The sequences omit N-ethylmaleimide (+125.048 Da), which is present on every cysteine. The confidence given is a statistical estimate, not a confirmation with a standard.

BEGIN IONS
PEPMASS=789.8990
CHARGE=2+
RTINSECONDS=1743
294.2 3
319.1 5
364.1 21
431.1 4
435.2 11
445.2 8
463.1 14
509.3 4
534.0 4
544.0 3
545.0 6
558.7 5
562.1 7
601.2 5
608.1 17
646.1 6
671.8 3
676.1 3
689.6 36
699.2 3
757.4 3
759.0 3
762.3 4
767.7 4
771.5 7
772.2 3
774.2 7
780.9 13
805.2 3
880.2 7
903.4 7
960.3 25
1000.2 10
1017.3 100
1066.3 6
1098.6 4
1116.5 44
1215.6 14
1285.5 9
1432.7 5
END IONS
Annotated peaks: y2 +FK 294.2, y3 +H 431.1, y4 +N 545.0, y5 +T 646.1, y6 +Q 774.2, y7 +E 903.4, y8 +G 960.3, y9 +G 1017.3, y9²⁺ 509.3, y10 +V 1116.5, y10²⁺ 558.7, y11 +V 1215.6, y11²⁺ 608.1, y12²⁺ +Y 689.6, b3 +SLY 364.1, b4 +V 463.1, b5 +V 562.1, b7 +GG 676.1, b8 +E 805.2, b12 1285.5, b13 +F 1432.7, y9-NH3 1000.2, y10-H2O 1098.6, b4-H2O 445.2, b5-H2O 544.0, b6-H2O 601.2, a4 435.2, a5 534.0, parent-H2O²⁺ 780.9
Peptide candidates:
  SLYVVGGEQTNHFK	near certain, 99%
Modifications: none
Precursor error: -0.2 ppm

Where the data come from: The proteins had been digested by trypsin. Fragmentation by CID; spectra measured on Orbitrap Fusion Lumos. The fragment scans are low resolution (about ±0.5 m/z).